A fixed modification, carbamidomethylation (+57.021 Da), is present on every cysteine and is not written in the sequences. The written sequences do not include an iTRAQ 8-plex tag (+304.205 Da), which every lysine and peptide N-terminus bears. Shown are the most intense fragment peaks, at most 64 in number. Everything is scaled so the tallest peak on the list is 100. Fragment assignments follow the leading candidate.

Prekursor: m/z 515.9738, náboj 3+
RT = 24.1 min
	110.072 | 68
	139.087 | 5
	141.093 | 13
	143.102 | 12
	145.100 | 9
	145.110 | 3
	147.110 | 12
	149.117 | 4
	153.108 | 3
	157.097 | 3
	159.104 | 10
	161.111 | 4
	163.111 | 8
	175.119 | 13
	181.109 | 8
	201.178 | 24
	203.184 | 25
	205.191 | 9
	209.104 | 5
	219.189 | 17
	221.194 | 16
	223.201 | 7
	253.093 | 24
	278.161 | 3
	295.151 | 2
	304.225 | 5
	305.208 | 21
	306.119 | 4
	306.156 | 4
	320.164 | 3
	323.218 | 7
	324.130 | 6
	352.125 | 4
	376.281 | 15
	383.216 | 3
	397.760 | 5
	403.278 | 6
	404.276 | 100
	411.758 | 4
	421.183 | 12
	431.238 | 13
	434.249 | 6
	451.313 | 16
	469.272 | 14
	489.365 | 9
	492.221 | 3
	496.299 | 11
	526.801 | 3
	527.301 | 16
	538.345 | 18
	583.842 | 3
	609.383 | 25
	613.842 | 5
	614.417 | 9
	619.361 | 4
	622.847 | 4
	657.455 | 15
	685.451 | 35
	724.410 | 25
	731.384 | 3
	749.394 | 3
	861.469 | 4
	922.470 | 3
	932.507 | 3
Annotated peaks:
y1 +K: 451.313
y2 +S: 538.345
y3 +A: 609.383
y4 +D: 724.410
y5 +H: 861.469
y5^2+: 431.238
y6 +A: 932.507
b1 +V: 404.276
b3 +LP: 614.417
b4 +A: 685.451
b5^2+ +H: 411.758
b6^2+ +D: 469.272
a1: 376.281
a2: 489.365
a4: 657.455
AH-28 internal: 181.109
AH internal: 209.104
HD internal: 253.093
PAH internal: 306.156
AHD internal: 324.130
PAHD internal: 421.183
imm H: 110.072
Best match: VLPAHDASK
Confidence in the match: 99%
PTMs: only the fixed ones
Elemental formula: C55[13C]14H116N18[15N]2O19
Calculated mass: 1544.9136 Da
Observed mass: 1544.900 Da

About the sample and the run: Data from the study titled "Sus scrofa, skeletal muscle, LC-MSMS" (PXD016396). Sample from Sus scrofa domesticus. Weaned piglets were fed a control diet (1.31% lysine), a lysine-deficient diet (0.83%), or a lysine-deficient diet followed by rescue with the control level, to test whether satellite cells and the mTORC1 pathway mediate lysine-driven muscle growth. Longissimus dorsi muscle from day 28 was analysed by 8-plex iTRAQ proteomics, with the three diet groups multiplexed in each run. Proteolysis: trypsin. Precursors were fragmented using HCD; instrument: Orbitrap Fusion.